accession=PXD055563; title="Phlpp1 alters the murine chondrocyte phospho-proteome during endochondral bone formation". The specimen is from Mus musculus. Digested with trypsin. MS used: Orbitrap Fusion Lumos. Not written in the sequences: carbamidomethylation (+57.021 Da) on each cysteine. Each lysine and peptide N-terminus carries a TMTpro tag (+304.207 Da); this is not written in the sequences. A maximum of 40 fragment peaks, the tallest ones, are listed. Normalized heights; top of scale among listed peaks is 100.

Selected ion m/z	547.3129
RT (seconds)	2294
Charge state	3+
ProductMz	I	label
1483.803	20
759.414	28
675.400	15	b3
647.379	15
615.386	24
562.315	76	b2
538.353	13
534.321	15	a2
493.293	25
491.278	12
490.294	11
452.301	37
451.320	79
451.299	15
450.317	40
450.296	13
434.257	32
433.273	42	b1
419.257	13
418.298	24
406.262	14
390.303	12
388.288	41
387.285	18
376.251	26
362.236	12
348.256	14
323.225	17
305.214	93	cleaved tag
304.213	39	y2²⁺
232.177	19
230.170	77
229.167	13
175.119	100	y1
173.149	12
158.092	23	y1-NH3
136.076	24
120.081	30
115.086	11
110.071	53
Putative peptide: QELQDDKR [very strong, 98%]
PTMs: only the fixed ones | Chemical formula: C57[13C]14H120N16[15N]4O23 | Mass error: -1.1 ppm | Share of listed intensity explained: 34% | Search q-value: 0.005 | Measured neutral mass: 1638.917 Da | Order not fixed by the main ion series: Q4-D6